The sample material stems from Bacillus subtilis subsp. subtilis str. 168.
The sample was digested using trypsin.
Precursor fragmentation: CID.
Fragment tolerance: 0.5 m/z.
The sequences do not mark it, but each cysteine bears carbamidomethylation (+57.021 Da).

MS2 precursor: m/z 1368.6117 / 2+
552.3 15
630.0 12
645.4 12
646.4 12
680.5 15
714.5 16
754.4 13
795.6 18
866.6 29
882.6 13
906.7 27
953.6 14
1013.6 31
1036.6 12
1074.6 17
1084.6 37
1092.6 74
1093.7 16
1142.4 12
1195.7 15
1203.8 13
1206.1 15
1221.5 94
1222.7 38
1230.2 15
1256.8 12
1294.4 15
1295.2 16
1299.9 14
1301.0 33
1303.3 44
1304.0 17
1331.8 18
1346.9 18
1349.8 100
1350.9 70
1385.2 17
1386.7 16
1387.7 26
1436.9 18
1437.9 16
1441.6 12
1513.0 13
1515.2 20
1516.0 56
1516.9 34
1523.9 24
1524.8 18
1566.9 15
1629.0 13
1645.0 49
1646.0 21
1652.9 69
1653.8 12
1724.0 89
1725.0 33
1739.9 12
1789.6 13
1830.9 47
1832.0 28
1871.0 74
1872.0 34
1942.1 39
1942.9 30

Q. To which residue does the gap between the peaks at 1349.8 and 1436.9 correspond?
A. Delta = 87.1; match: serine (S) (residue mass 87.0).

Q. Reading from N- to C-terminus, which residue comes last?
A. L/I (leucine or isoleucine).

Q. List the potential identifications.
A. MISDLKSMWEGASSEAFADQYEQL
Certainty: high, 99%

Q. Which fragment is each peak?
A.
b12 1349.8
b10 1221.5
b16 1724.0
b9 1092.6
b17 1871.0
b12 isotope 1350.9
b15 1652.9
y14 1516.0
y15 1645.0
y16 1830.9
y23^2+ or b23^2+ 1303.3
b18 1942.1
b10 isotope 1222.7
y9 1084.6
b17 isotope 1872.0
y14 isotope 1516.9
y11 1301.0
b16 isotope 1725.0
y8 1013.6
b18 isotope 1942.9
y7 866.6
y16 isotope 1832.0
b8 906.7
y12 1387.7
b14 1523.9
y15 isotope 1646.0
b12-H2O 1331.8
b13 1436.9
y6 795.6
b14 isotope 1524.8
b9-H2O 1074.6
b9 isotope 1093.7
b13 isotope 1437.9
y5 680.5
y23-H2O^2+ or b23-H2O^2+ 1294.4
y4 552.3
y10-H2O 1195.7
b10-H2O 1203.8
b15 isotope 1653.8

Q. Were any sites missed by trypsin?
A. The missed-cleavage count is 1, with no cut after K6.

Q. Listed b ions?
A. b8, b9, b10, b12, b13, b14, b15, b16, b17 and b18.

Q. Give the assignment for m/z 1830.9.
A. The ion at m/z 1830.9 is y16, corresponding to the last 16 residues (WEGASSEAFADQYEQL), charge 1+.